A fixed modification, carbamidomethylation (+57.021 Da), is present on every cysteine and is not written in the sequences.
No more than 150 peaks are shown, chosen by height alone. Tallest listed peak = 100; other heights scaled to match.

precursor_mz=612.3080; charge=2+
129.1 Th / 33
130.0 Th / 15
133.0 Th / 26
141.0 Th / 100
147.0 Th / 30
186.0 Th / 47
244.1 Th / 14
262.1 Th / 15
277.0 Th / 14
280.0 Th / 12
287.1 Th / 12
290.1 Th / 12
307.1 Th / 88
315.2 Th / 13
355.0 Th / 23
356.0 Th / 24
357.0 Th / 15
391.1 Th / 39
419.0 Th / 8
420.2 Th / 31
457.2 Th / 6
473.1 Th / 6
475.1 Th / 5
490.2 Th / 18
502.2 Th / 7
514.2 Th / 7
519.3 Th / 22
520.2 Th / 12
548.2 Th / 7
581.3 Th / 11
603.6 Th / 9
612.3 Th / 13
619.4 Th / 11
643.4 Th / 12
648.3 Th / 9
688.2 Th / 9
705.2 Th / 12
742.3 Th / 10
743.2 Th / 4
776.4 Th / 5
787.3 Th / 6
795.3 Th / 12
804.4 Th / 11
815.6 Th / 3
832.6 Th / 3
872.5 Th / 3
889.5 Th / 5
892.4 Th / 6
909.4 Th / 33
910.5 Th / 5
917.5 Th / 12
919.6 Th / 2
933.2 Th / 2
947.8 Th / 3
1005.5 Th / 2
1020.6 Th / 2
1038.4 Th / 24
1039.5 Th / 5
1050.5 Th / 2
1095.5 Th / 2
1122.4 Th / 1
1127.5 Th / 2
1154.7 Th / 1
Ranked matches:
#1 QDLAYNVICK (confident)
Modifications: only the fixed ones | Chemical formula: C53H86N14O17S | Mass error: -0.1 ppm | Backbone bonds with an ion: 6 of 9 | Protein match: receptor protein-tyrosine kinase (epha4a, A0A8M2BIM5) | Taxon: Danio rerio | Precursor neutral mass: 1222.601 Da
What each peak is:
y1 +K: 147.0
y2 +C: 307.1
y3 +I: 420.2
y4 +V: 519.3
y9: 1095.5
y9^2: 548.2
b2 +QD: 244.1
b6: 705.2
b7 +V: 804.4
b8 +I: 917.5
y1-H2O: 129.1
y2-NH3: 290.1
y4-NH3: 502.2
b6-NH3: 688.2
b7-NH3: 787.3
a7: 776.4
a8: 889.5
precursor-H2O^2: 603.6

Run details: The specimen is from Danio rerio. The study characterises extracellular vesicles (exosomes) in zebrafish using CD63-pHluorin as a marker. EVs from cultured zebrafish fibroblasts were profiled first. Then EVs from dissociated 3 dpf embryos expressing CD63-pHluorin in the yolk syncytial layer were enriched by GFP-trap and compared with a background pull-down from non-expressing control embryos. Cleaved with trypsin. The measurements used LTQ Orbitrap as the mass spectrometer and HCD for fragmentation. Fragments were measured at unit resolution, so match them within 0.5 m/z.